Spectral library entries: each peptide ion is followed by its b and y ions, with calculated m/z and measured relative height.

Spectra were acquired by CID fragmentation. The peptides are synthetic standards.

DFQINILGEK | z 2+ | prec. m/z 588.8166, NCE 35
263.103 (18) b2, 276.155 (3) y2, 280.176 (2) y5^2+, 333.177 (49) y3, 391.161 (40) b3, 446.261 (29) y4, 457.769 (55) y8^2+, 504.245 (36) b4,
531.303 (12) y9^2+, 559.345 (16) y5, 618.288 (7) b5, 673.388 (100) y6, 731.372 (19) b6, 786.472 (86) y7, 844.456 (39) b7, 901.478 (3) b8,
914.531 (50) y8, 1030.520 (9) b9

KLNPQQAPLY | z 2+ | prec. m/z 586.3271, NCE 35
182.081 (37) y1, 242.186 (4) b2, 295.165 (3) y2, 356.229 (26) b3, 390.722 (6) b7^2+, 392.218 (83) y3, 439.248 (27) b8^2+, 453.282 (2) b4,
463.255 (39) y4, 495.790 (82) b9^2+, 709.399 (40) b6, 780.436 (100) b7, 816.425 (45) y7, 877.489 (2) b8, 930.468 (9) y8, 990.573 (84) b9

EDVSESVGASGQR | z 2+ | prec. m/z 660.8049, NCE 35
245.077 (6) b2, 303.178 (2) y2, 337.683 (2) y7^2+, 344.145 (7) b3, 360.199 (16) y3, 431.177 (4) b4, 447.231 (38) y4, 489.236 (5) y10^2+,
518.268 (17) y5, 538.770 (8) y11^2+, 560.220 (12) b5, 575.290 (100) y6, 596.284 (9) y12^2+, 647.252 (10) b6, 674.358 (23) y7, 746.320 (19) b7,
761.390 (44) y8, 803.342 (6) b8, 874.379 (10) b9, 890.433 (16) y9, 961.411 (8) b10, 977.465 (27) y10, 1018.432 (2) b11, 1076.533 (5) y11,
1146.491 (3) b12

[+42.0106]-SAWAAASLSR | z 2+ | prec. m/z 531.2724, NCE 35
175.119 (17) y1, 201.087 (4) b2, 262.151 (76) y2, 302.674 (7) y6^2+, 375.235 (53) y3, 387.166 (32) b3, 431.233 (20) y8^2+, 458.203 (100) b4,
462.267 (87) y4, 466.751 (13) y9^2+, 600.278 (94) b6, 604.341 (85) y6, 675.378 (66) y7, 687.310 (56) b7, 800.394 (46) b8, 861.458 (6) y8,
887.426 (43) b9, 932.495 (2) y9

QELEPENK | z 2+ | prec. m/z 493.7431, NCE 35
258.108 (4) b2, 261.156 (9) y2, 487.251 (100) y4, 616.294 (9) y5, 729.378 (13) y6

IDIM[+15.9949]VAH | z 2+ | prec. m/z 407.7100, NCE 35
156.077 (32) y1, 227.114 (7) y2, 229.118 (48) b2, 293.655 (37) y5^2+, 326.182 (16) y3, 342.202 (11) b3, 351.168 (10) y6^2+, 473.218 (37) y4,
489.238 (9) b4, 586.302 (100) y5, 588.306 (6) b5, 659.343 (15) b6, 701.329 (45) y6

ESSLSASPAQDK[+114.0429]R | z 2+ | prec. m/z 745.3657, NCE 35
304.114 (2) b3, 414.720 (3) y6^2+, 417.257 (44) y2, 458.236 (3) y7^2+, 504.230 (2) b5, 532.284 (10) y3, 537.270 (7) y9^2+, 575.267 (4) b6,
593.812 (8) y10^2+, 637.328 (11) y11^2+, 660.342 (7) y4, 662.299 (7) b7, 680.844 (6) y12^2+, 731.379 (3) y5, 828.432 (100) y6, 830.389 (2) b9,
915.464 (65) y7, 958.448 (3) b10, 986.501 (30) y8, 1073.533 (47) y9, 1186.617 (1) y10, 1315.612 (3) b12

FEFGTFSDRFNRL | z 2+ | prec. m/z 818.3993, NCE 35
277.118 (4) b2, 288.203 (3) y2, 402.246 (2) y3, 410.725 (1) y6^2+, 424.187 (2) b3, 481.208 (2) b4, 527.775 (1) y8^2+, 549.314 (5) y4,
578.299 (3) y9^2+, 582.256 (2) b5, 606.810 (5) y10^2+, 617.780 (3) b10^2+, 674.801 (2) b11^2+, 680.344 (100) y11^2+, 705.415 (42) y5, 729.324 (3) b6,
744.865 (17) y12^2+, 752.852 (52) b12^2+, 907.474 (2) y7, 931.383 (11) b8, 1087.484 (4) b9, 1348.596 (2) b11

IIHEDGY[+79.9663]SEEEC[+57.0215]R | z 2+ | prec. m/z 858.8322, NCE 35
335.150 (5) y2, 364.234 (12) b3, 464.192 (5) y3, 493.277 (7) b4, 593.235 (7) y4, 608.304 (14) b5, 665.325 (2) b6, 722.277 (3) y5,
745.748 (100) y11^2+, 802.290 (9) y12^2+, 809.309 (25) y6, 908.355 (7) b7, 995.387 (1) b8, 1052.339 (4) y7, 1109.360 (33) y8, 1124.430 (4) b9,
1224.387 (30) y9, 1253.472 (7) b10, 1353.430 (9) y10, 1382.515 (5) b11, 1490.489 (4) y11, 1542.545 (2) b12

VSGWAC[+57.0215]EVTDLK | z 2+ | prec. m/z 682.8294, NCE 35
244.129 (14) b3, 260.197 (14) y2, 375.224 (15) y3, 430.208 (21) b4, 432.710 (2) y7^2+, 468.229 (2) y8^2+, 476.271 (28) y4, 501.246 (22) b5,
561.268 (22) y9^2+, 575.340 (17) y5, 589.779 (31) y10^2+, 633.295 (34) y11^2+, 661.276 (100) b6, 704.383 (21) y6, 790.319 (16) b7, 864.413 (58) y7,
889.387 (16) b8, 935.450 (91) y8, 990.435 (4) b9, 1105.462 (18) b10, 1121.530 (12) y9, 1178.551 (22) y10, 1218.546 (15) b11, 1265.583 (4) y11